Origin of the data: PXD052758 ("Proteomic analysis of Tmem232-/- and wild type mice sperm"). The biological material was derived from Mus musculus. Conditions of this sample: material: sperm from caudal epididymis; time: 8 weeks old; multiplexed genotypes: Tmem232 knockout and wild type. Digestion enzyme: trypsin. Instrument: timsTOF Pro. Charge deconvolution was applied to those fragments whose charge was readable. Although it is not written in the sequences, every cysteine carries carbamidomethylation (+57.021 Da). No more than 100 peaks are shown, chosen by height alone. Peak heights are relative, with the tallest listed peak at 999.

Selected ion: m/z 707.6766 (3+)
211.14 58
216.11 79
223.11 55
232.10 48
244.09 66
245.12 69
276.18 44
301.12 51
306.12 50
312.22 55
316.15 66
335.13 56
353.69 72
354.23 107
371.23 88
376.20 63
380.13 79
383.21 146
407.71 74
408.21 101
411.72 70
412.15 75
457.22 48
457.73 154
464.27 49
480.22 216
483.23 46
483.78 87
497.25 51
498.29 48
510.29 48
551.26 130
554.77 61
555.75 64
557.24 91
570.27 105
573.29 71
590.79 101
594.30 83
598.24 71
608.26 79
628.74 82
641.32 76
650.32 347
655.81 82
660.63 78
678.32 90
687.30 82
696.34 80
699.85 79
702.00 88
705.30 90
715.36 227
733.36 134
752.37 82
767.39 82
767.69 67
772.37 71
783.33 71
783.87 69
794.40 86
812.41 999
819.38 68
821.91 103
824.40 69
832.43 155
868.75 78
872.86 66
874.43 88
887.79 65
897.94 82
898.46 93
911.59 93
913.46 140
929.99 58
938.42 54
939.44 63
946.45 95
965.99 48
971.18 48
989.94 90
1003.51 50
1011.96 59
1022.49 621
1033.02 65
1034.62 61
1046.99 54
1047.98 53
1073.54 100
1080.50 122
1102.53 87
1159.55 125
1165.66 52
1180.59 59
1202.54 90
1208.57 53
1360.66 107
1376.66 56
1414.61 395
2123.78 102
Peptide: GADVHAVTVDGWTPLHSACK, 99%
Modifications: only the fixed ones
Molecular formula: C92H141N27O29S
Bonds covered: 10 of 19
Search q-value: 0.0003
Organism: Mus musculus
Order not shown by the fragments: G1-D3, V4-H5, V9-D10, L15-K20
Identified fragments: 812.41 y7 | 1022.49 b11 | 650.32 b7 | 715.36 y6 | 480.22 b5 | 832.43 b9-H2O | 913.46 y8 | 733.36 b8-H2O | 551.26 b6 | 570.27 y10-NH3²⁺ | 371.23 AVTV internal | 702.00 p-NH3³⁺ | 794.40 y7-H2O | 244.09 b3 | 316.15 TVD internal | 376.20 b8²⁺ | 1208.57 b12 | 457.22 y8²⁺ | 483.23 b10²⁺